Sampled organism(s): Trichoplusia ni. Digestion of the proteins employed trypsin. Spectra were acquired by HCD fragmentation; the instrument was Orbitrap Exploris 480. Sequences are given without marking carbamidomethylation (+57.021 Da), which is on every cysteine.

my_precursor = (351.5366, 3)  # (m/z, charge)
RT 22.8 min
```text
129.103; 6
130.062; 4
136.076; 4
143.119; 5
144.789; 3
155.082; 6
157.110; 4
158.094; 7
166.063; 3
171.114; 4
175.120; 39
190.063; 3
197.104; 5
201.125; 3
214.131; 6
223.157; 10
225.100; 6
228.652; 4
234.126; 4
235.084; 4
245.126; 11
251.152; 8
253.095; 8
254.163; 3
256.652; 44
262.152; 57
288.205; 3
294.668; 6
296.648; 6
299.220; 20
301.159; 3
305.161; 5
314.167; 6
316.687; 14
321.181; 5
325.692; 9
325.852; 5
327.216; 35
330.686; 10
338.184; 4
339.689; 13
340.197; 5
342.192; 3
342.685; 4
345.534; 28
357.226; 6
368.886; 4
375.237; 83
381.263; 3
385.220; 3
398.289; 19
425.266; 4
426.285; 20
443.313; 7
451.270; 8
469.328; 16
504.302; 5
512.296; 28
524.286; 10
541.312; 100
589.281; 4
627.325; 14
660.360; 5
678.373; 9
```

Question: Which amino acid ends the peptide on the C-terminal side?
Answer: Arginine [R].

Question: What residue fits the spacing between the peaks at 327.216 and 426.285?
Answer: The residue mass of valine (V) is 99.068, which matches the gap of 99.069.

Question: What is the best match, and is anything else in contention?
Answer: RGLVDHLSR
Probability correct: 0.99
Alternatives: nothing close

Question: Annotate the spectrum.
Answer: {"175.120": "y1+", "262.152": "y2+", "375.237": "y3+", "512.296": "y4+", "256.652": "y4++", "627.325": "y5+", "314.167": "y5++", "214.131": "b2+", "327.216": "b3+", "426.285": "b4+", "541.312": "b5+", "678.373": "b6+", "339.689": "b6++", "157.110": "y1-H2O+", "158.094": "y1-NH3+", "245.126": "y2-NH3+", "357.226": "y3-H2O+", "305.161": "y5-H2O++", "197.104": "b2-NH3+", "524.286": "b5-NH3+", "660.360": "b6-H2O+", "330.686": "b6-H2O++", "299.220": "a3+", "398.289": "a4+", "345.534": "precursor-H2O+++", "143.119": "internal GL-CO", "171.114": "internal GL", "201.125": "internal LS", "223.157": "internal HL-CO", "225.100": "internal DH-CO", "251.152": "internal HL", "253.095": "internal DH", "338.184": "internal HLS"}

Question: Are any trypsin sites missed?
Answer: 1, after R1.

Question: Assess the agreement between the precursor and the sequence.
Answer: From the calculated m/z, 351.5368, an error of -0.7 ppm follows.

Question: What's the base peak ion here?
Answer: Peak at m/z 541.312, assigned b5+: the first 5 residues (RGLVD), charge 1+.

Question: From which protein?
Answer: Gastrula zinc finger protein xFG20-1-like isoform X2 (LOC113505463, A0A7E5WUL1), residues 463 to 471.